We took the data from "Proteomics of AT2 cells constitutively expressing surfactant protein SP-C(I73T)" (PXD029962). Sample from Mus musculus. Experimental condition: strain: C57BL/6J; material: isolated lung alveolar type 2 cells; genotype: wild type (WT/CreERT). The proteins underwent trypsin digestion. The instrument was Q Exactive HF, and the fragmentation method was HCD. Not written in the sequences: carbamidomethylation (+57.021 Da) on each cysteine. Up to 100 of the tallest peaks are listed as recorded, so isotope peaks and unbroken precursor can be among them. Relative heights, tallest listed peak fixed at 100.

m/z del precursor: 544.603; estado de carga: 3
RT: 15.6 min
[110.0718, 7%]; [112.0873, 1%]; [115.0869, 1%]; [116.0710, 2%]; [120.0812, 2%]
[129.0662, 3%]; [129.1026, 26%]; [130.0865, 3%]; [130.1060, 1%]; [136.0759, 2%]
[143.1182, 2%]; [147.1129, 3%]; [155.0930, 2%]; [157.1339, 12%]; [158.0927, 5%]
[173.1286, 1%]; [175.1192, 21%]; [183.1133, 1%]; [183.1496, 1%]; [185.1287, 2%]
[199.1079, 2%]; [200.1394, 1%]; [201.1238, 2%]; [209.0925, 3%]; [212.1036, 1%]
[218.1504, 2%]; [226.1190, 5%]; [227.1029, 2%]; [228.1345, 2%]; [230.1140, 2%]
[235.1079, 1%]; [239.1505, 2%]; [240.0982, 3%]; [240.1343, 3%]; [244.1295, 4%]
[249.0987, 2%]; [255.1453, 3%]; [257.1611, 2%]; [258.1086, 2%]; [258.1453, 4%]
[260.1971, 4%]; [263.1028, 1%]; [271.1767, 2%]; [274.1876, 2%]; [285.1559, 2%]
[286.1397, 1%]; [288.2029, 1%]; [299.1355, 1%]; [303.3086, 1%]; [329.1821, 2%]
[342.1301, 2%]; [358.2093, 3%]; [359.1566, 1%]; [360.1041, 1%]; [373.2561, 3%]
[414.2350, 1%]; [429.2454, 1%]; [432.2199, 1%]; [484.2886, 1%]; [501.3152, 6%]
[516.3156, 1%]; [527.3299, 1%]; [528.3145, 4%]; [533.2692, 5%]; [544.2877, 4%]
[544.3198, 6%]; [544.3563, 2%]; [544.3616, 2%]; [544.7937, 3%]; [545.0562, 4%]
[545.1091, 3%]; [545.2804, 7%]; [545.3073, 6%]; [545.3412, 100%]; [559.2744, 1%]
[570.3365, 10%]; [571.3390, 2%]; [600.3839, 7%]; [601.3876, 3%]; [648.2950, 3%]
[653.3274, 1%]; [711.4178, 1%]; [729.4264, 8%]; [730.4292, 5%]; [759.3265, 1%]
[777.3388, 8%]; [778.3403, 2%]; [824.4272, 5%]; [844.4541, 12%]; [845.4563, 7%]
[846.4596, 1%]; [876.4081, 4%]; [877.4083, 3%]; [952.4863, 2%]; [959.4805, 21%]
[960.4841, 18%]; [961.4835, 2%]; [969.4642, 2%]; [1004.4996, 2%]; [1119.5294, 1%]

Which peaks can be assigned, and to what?
ion	m/z
imm R-NH3	112.0873
a_2	157.1339
y_1-NH3	158.0927
y_1	175.1192
b_2	185.1287
internal-TQE	359.1566
internal-ADKV	414.2350
y_3	432.2199
y_4	533.2692
y_5	648.2950
y_6-H2O	759.3265
y_6	777.3388
y_6 13C	778.3403
y_7	876.4081
y_7 13C	877.4083
y_8	1004.4996
y_9	1119.5294

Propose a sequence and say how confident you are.
AIEQADKVEDTQER
Assignment confidence: 99%
Close rivals: nothing close